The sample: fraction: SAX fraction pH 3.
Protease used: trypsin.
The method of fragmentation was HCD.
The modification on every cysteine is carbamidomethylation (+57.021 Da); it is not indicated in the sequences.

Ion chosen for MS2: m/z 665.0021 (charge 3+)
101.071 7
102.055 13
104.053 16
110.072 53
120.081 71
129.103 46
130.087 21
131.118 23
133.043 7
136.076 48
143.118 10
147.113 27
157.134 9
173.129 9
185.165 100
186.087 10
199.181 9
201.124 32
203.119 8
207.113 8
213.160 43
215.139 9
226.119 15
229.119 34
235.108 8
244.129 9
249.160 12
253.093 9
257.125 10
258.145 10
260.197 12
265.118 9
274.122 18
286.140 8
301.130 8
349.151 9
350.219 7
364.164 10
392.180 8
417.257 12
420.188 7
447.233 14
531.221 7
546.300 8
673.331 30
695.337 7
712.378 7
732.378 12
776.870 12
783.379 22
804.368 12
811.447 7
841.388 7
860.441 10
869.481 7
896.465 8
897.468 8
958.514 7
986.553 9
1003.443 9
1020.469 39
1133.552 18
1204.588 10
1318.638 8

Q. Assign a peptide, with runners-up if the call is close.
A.
1. LVVEYANAICQWERNK - confident, 99%

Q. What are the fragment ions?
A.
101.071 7 imm Q
102.055 13 imm E
104.053 16 none
110.072 53 none
120.081 71 none
129.103 46 y1-H2O
130.087 21 y1-NH3
131.118 23 none
133.043 7 imm C(cam)
136.076 48 imm Y
143.118 10 none
147.113 27 y1
157.134 9 none
173.129 9 none
185.165 100 a2
186.087 10 none
199.181 9 none
201.124 32 none
203.119 8 none
207.113 8 none
213.160 43 b2
215.139 9 none
226.119 15 none
229.119 34 none
235.108 8 none
244.129 9 y2-NH3
249.160 12 none
253.093 9 none
257.125 10 int ANA
258.145 10 none
260.197 12 none
265.118 9 none
274.122 18 none
286.140 8 none
301.130 8 none
349.151 9 int YAN
350.219 7 none
364.164 10 none
392.180 8 int VEY
417.257 12 y3
420.188 7 int YANA
447.233 14 none
531.221 7 none
546.300 8 y4
673.331 30 none
695.337 7 y11^2+
712.378 7 none
732.378 12 y5
776.870 12 y12^2+
783.379 22 none
804.368 12 none
811.447 7 none
841.388 7 y13^2+
860.441 10 none
869.481 7 none
896.465 8 none
897.468 8 none
958.514 7 none
986.553 9 none
1003.443 9 y7-NH3
1020.469 39 y7
1133.552 18 none
1204.588 10 y9
1318.638 8 y10

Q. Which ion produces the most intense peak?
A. Peak m/z 185.165 -> a2: the first 2 residues (LV), charge 1+, minus CO.

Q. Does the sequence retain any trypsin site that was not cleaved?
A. Yes, 1; the enzyme did not cut after R14.

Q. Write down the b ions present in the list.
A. b2.